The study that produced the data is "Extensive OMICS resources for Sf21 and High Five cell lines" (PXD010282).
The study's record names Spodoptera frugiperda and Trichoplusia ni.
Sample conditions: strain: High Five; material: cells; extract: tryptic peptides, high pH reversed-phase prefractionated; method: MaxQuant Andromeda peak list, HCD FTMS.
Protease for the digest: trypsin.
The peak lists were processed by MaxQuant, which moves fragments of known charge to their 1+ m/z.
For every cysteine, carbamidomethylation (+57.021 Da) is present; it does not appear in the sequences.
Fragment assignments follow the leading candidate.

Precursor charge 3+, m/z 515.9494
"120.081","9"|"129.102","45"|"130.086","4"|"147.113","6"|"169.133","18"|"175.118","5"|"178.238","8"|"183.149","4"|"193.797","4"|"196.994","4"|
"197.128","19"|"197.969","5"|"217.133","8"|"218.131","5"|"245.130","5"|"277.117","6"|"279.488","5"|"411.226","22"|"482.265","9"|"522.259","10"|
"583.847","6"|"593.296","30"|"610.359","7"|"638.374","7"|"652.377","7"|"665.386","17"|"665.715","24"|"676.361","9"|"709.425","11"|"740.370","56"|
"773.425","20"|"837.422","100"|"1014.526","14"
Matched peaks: y1 = 147.113, y4 = 522.259, y5 = 593.296, y6 = 740.370, y7 = 837.422, b7 = 709.425, y1-H2O = 129.102, y1-NH3 = 130.086, prec²⁺ = 773.425, int PV-CO = 169.133, int PV = 197.128, int PF-CO = 217.133, int PF = 245.130, int PVVD = 411.226, int PVVDA = 482.265, imm. F = 120.081
Rank 1: VKPVVDAPFADM[Oxidation]LK, strong
Mods: oxidation on M12
Formula: C71H116N16O20S
Calculated mass: 1544.8273 Da
Precursor mass error: -0.6 ppm
Explained intensity: 73%
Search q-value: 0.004
Protein match: Surfeit locus protein 6 homolog (LOC113492577, A0A7E5VC54)
Taxon: Trichoplusia ni